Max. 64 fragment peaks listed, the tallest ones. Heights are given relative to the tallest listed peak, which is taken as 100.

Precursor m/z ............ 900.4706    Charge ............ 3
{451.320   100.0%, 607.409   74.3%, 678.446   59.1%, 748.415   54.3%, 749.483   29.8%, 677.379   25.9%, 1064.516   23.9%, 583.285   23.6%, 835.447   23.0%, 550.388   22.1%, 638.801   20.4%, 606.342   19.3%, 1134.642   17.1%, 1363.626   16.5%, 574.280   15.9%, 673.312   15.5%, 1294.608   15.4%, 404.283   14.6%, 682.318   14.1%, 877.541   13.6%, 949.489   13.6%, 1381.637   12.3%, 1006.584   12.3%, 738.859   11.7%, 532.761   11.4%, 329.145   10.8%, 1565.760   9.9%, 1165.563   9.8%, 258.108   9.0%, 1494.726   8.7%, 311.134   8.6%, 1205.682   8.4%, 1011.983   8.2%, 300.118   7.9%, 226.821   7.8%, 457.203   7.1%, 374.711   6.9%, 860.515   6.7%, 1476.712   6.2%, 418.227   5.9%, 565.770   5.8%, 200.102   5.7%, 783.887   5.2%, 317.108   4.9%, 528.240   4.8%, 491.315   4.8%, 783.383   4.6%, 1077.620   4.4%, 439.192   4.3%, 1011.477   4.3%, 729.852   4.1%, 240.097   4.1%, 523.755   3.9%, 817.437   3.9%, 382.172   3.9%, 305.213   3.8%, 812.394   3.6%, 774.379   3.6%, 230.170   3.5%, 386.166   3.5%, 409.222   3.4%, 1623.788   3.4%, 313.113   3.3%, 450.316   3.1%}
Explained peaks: 451.320 = y1, 550.388 = y2, 607.409 = y3, 678.446 = y4, 749.483 = y5, 877.541 = y6, 1006.584 = y7, 1077.620 = y8, 1134.642 = y9, 1205.682 = y10, 404.283 = b1, 491.315 = b2, 606.342 = b3, 677.379 = b4, 748.415 = b5, 835.447 = b6, 949.489 = b7, 1064.516 = b8, 1165.563 = b9, 1294.608 = b10, 1381.637 = b11, 1494.726 = b12, 1565.760 = b13, 860.515 = y6-NH3, 817.437 = b6-H2O, 1363.626 = b11-H2O, 1476.712 = b12-H2O, 200.102 = int. QA, 240.097 = int. EQ-H2O, 258.108 = int. EQ, 311.134 = int. AEQ-H2O, 317.108 = int. SND, 329.145 = int. AEQ, 386.166 = int. GAEQ, 305.213 = whole tag
Ranking: {"[+304.2071]-VSDAASNDTESLAGAEQAAGVK[+304.2071]": "99%"}
Formula: C100[13C]14H189N27[15N]4O43
Calculated mass: 2698.3907 Da
Precursor error: -0.3 ppm
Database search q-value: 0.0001
Order not shown by the fragments: none

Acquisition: The sample was digested using trypsin. The mass spectrometer used for acquisition was Orbitrap Fusion Lumos.